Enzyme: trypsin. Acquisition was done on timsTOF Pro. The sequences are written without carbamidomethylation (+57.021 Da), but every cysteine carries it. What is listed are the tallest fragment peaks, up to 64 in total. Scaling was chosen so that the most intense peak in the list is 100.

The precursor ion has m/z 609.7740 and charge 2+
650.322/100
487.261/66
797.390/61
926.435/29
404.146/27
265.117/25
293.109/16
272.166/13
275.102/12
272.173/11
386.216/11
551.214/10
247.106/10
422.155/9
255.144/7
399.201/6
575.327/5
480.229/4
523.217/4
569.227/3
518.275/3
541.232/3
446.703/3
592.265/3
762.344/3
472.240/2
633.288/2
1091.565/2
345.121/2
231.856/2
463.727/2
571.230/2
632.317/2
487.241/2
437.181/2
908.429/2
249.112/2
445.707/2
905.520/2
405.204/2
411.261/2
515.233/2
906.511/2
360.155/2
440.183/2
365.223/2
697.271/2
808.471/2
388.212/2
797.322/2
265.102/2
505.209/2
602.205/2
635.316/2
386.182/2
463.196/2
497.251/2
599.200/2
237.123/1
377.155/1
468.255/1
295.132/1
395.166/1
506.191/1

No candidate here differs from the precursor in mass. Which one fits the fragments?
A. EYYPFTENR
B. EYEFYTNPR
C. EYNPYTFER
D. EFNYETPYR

Chosen: B (EYEFYTNPR).

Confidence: 99%
Peaks accounted for: 255.144 is y2-NH3, 265.117 is a2, 272.173 is y2, 275.102 is b2-H2O, 293.109 is b2, 386.216 is y3, 399.201 is y6++, 404.146 is b3-H2O, 422.155 is b3, 440.183 is internal-YEF, 463.727 is y7++, 487.261 is y4, 541.232 is a4, 551.214 is b4-H2O, 569.227 is b4, 632.317 is y5-H2O, 633.288 is y5-NH3, 650.322 is y5, 797.390 is y6, 908.429 is y7-H2O, 926.435 is y7